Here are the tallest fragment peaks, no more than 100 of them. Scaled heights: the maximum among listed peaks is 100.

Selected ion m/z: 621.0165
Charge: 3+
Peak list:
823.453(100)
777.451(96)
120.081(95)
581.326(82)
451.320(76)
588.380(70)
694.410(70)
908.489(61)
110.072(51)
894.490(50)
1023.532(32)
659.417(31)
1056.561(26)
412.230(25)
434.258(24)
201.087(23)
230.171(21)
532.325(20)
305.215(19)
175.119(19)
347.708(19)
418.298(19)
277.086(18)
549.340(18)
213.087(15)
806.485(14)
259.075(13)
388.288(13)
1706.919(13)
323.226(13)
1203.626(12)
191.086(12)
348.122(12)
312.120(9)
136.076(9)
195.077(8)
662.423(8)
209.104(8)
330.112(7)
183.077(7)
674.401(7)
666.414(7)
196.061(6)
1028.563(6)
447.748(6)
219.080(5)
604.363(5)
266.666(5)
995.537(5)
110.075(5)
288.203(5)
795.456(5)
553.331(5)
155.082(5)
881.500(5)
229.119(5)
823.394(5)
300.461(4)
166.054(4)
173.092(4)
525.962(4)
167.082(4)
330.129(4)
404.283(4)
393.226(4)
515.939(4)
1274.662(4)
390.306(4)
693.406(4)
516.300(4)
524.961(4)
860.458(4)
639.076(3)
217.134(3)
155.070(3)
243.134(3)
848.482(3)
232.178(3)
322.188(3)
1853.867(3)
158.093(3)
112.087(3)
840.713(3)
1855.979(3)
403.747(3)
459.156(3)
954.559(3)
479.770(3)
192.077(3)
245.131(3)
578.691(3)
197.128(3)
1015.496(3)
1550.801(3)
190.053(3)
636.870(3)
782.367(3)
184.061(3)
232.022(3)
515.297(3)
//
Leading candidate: [TMTpro]-LMLDMFFAHK[TMTpro]
Certainty: 99%
PTMs: a TMTpro tag on the N-terminus and a TMTpro tag on K10
Calculated mass: 1860.0287 Da
Matched intensity: 38%
Observed mass: 1860.028 Da
Residues whose order the peaks leave open: none
Matched peaks:
110.07  imm H
120.08  imm F
305.22  intact tag
390.31  a(1)
403.75  y(4) 2+
418.30  b(1)
451.32  y(1)
549.34  b(2)
588.38  y(2)
659.42  y(3)
662.42  b(3)
777.45  b(4)
806.49  y(4)
908.49  b(5)

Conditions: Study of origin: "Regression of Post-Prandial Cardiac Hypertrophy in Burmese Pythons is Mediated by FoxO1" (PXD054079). The analysed material came from Python bivittatus. Recorded for this sample: material: heart ventricle tissue; mixed: pooled feeding timepoints (TMT multiplex). Proteins were subjected to digestion with trypsin. These spectra were measured on Q Exactive HF-X. Fragments with a clear isotope pattern were recalculated as singly charged ions.